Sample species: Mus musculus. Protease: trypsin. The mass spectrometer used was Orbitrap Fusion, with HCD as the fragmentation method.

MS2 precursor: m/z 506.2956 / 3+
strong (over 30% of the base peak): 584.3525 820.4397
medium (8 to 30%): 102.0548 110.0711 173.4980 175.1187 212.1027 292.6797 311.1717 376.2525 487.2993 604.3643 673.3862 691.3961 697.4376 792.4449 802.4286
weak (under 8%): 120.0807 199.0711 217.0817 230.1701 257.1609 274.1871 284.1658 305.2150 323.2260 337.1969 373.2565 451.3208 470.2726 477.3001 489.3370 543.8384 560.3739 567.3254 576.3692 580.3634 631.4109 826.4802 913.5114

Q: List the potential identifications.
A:
#1 [TMTpro]-AEVSELPNVVR [0.99]

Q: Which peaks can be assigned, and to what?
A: {"584.3525": "y5", "820.4397": "b5", "673.3862": "b4-H2O", "604.3643": "b3", "212.1027": "int. PN", "376.2525": "b1", "691.3961": "b4", "175.1187": "y1", "311.1717": "int. PNV", "697.4376": "y6", "487.2993": "y4", "292.6797": "y5(2+)", "102.0548": "immonium E", "802.4286": "b5-H2O", "792.4449": "a5", "217.0817": "int. SE", "567.3254": "y5-NH3", "373.2565": "y3", "826.4802": "y7", "913.5114": "y8", "305.2150": "whole tag", "199.0711": "int. SE-H2O", "576.3692": "a3", "477.3001": "a2", "470.2726": "y4-NH3", "274.1871": "y2", "284.1658": "y5-NH3(2+)", "257.1609": "y2-NH3"}

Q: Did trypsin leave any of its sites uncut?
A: It has none.

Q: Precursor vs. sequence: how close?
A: Using the theoretical m/z of 506.2933, one obtains an error of +4.5 ppm.

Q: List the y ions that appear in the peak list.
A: y1, y2, y3, y4, y5, y6, y7 and y8.

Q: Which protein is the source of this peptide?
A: Glycine--tRNA ligase (Gars1, Q9CZD3), residues 687 to 697.